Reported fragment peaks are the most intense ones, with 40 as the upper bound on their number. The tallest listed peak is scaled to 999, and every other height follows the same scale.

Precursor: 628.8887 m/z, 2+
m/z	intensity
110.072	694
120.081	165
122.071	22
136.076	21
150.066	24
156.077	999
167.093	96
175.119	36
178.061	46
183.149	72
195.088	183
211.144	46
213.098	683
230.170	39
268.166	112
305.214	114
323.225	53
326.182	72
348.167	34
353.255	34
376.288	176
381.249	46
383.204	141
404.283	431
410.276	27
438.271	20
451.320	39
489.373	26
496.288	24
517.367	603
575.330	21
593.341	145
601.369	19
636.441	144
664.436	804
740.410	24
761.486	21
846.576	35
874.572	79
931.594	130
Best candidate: (tmtpro)-VLFPLGLGH (99%)
Chemical formula: C55[13C]7H98N12[15N]2O13
Monoisotopic mass: 1255.7613 Da
Precursor mass error: +1.2 ppm
Share of listed intensity explained: 92%
Bonds covered: 8 of 8
Species: Homo sapiens
Neutral mass: 1255.763 Da
Termini: one end was not made by the enzyme
Residues the ladder does not order: none
Peak annotations:
  156.077 y1
  664.436 b3
  110.072 imm(H)
  213.098 y2
  517.367 b2
  404.283 b1
  195.088 y2-H2O
  376.288 a1
  120.081 imm(F)
  593.341 y6
  636.441 a3
  383.204 y4
  931.594 b6
  305.214 tag ion
  268.166 int. PLG
  874.572 b5
  183.149 int. PL-CO
  326.182 y3
  211.144 int. PL
  381.249 int. PLGL
  846.576 a5
  489.373 a2
  496.288 y5
  740.410 y7
  761.486 b4
  438.271 int. PLGLG

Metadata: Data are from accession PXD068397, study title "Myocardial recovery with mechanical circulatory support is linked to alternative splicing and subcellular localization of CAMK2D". The material is from Homo sapiens. Cleaved with trypsin. The instrument was Q Exactive HF-X. The software merged each recognised isotope cluster into one peak at charge 1.